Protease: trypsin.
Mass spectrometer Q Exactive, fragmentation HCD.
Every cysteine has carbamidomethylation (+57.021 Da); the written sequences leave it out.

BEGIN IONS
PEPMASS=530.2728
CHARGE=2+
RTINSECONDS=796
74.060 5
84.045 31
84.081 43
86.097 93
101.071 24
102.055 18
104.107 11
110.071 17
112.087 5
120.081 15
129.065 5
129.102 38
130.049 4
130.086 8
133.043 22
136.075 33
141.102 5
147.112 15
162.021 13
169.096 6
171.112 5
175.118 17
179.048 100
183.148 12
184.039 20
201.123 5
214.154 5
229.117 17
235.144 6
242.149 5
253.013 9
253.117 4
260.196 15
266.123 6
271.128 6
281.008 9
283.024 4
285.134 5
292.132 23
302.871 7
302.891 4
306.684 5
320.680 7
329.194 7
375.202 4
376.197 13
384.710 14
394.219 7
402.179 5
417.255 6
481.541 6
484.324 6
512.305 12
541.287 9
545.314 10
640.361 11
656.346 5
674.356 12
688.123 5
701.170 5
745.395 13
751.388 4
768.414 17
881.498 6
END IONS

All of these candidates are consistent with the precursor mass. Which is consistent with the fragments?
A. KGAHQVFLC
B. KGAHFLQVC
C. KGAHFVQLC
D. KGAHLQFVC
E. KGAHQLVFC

C
In terms of matched b and y ions, the counts are 6 for A, 4 for B, 9 for C, 3 for D and 3 for E.

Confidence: 0.98
Ion assignments: Imm-Q-NH3 = 84.045, Imm-K-NH3 = 84.081, Imm-L/I = 86.097, Imm-Q = 101.071, Imm-H = 110.071, Imm-F = 120.081, Imm-C(cam) = 133.043, b2-NH3 = 169.096, y1 = 179.048, internal GAH = 266.123, y2 = 292.132, b6++ = 320.680, internal FVQ = 375.202, b7-NH3++ = 376.197, b7++ = 384.710, b4 = 394.219, y3-H2O = 402.179, b5 = 541.287, b6 = 640.361, b7-NH3 = 751.388, b7 = 768.414, b8 = 881.498